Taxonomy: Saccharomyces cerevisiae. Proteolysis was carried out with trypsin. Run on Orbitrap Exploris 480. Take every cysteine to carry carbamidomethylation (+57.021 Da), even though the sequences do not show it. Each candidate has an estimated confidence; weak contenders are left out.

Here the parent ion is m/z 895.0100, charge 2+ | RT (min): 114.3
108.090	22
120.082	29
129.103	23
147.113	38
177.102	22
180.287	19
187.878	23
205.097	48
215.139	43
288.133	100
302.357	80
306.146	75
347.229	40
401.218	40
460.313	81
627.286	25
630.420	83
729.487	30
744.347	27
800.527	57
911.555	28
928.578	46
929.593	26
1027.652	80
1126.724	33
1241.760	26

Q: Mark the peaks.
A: 147.11 (y1 +K), 347.23 (y3 +SL), 460.31 (y4 +L), 630.42 (y6 +GI), 729.49 (y7 +V), 800.53 (y8 +A), 928.58 (y9 +Q), 1027.65 (y10 +V), 1126.72 (y11 +V), 1241.76 (y12 +D), 205.10 (b2 +GF), 306.15 (b3 +T), 129.10 (y1-18), 911.56 (y9-17), 288.13 (b3-18), 401.22 (b4-18), 744.35 (b7-18), 177.10 (a2), 215.14 (int(TL)), 120.08 (imm F)

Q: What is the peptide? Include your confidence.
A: GFTLEDVVQAVGILSLK
Probability: 99%

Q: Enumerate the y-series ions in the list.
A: y1, y3, y4, y6, y7, y8, y9, y10, y11 and y12.

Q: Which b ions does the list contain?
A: b2 and b3.

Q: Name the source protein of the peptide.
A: Aspartate--tRNA ligase, mitochondrial (MSD1, P15179), residues 91 to 107.

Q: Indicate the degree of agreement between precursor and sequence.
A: Calculation gives m/z 895.0089, hence an error of +1.2 ppm.